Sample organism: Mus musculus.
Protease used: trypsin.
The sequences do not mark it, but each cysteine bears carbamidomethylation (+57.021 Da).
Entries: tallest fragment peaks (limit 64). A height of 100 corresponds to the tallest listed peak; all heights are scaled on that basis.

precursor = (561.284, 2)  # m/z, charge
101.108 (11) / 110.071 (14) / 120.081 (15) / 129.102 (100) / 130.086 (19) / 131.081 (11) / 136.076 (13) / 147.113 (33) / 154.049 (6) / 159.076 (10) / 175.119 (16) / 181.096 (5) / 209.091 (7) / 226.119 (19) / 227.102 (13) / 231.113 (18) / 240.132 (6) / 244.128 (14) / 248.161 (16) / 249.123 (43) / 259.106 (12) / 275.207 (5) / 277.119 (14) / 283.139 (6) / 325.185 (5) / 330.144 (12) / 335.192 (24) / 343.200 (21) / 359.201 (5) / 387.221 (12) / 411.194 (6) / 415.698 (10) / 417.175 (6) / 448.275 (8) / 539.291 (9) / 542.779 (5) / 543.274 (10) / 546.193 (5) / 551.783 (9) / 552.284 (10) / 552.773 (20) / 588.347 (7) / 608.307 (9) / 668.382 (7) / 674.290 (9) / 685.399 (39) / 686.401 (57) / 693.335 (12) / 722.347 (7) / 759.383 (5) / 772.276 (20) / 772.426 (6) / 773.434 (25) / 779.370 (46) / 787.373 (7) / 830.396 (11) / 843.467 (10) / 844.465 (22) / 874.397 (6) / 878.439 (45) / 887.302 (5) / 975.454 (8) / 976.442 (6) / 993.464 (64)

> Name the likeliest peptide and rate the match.
KDVGNCISTK
P(correct): 0.99
Other possibilities: n/a

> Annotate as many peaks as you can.
a1: 101.108
y1-H2O: 129.102
y1-NH3: 130.086
y1: 147.113
b2-H2O: 226.119
b2-NH3: 227.102
b2: 244.128
y2: 248.161
b5-NH3++: 249.123
b3-H2O: 325.185
y3: 335.192
b3: 343.200
y4: 448.275
precursor-NH3++: 552.773
y5: 608.307
b6: 674.290
y6: 722.347
a7: 759.383
y7: 779.370
b7: 787.373
y8: 878.439
b9: 975.454
y9-NH3: 976.442
y9: 993.464
Looks chimeric with: EFASPGQQKK (2+), giving y2 275.207, b2 277.119, y5 588.347, y6 685.399, y7 772.426, y8 843.467